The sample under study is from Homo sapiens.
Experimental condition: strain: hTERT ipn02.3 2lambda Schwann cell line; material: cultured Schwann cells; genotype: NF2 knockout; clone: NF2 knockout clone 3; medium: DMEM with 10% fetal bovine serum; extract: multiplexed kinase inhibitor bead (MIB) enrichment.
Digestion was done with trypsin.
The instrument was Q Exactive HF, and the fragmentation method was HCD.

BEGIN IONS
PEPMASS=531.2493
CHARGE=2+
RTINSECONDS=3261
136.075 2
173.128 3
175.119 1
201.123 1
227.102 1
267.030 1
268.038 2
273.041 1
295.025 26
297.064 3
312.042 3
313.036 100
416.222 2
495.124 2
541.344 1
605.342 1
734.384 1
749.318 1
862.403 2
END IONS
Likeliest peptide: DDPELM(ox)LGR (confidence 0.90)
Modifications: oxidation on M6
Calculated monoisotopic mass: 1060.4859 Da
Error: -1.8 ppm
Explained intensity: 5%
Protein's organism: Homo sapiens
Measured neutral mass: 1060.484 Da
Peak assignments:
175.119	y1
605.342	y5
734.384	y6
416.222	y7^2
541.344	y5-64